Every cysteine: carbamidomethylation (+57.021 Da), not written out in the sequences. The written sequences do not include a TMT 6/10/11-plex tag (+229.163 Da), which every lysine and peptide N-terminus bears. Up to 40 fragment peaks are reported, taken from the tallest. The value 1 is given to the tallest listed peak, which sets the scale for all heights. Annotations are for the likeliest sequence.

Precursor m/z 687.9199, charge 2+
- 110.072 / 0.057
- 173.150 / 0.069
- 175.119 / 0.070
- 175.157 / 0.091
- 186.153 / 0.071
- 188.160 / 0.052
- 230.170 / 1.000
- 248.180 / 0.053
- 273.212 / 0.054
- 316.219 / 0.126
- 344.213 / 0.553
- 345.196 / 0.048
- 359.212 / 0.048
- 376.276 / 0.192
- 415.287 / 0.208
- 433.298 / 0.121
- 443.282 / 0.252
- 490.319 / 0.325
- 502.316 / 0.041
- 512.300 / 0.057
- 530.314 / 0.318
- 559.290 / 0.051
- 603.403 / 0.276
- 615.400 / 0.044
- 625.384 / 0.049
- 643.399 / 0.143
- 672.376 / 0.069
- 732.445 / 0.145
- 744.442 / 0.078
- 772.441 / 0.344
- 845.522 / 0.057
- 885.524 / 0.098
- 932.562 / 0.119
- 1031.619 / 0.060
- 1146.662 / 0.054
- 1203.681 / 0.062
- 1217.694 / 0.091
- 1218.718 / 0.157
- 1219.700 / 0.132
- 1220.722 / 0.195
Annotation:
m/z 376.276: y1
m/z 433.298: y2
m/z 490.319: y3
m/z 603.403: y4
m/z 732.445: y5
m/z 932.562: y7
m/z 344.213: b1
m/z 443.282: b2
m/z 530.314: b3
m/z 643.399: b4
m/z 772.441: b5
m/z 885.524: b6
m/z 512.300: b3-H2O
m/z 625.384: b4-H2O
m/z 316.219: a1
m/z 415.287: a2
m/z 502.316: a3
m/z 615.400: a4
m/z 744.442: a5
m/z 230.170: whole tag
ID: NVSLELGGK (99%)
Share of listed intensity explained: 74%
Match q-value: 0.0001
Protein: aldehyde dehydrogenase (NAD(+)) (aldh2.1, Q7SXU3)
Position in protein: 280-288

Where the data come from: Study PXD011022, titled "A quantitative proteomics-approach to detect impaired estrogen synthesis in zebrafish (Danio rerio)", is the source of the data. Sample: Danio rerio. Sample conditions: material: testis; time: 21 days exposure. Digested with trypsin. Source instrument: Q Exactive.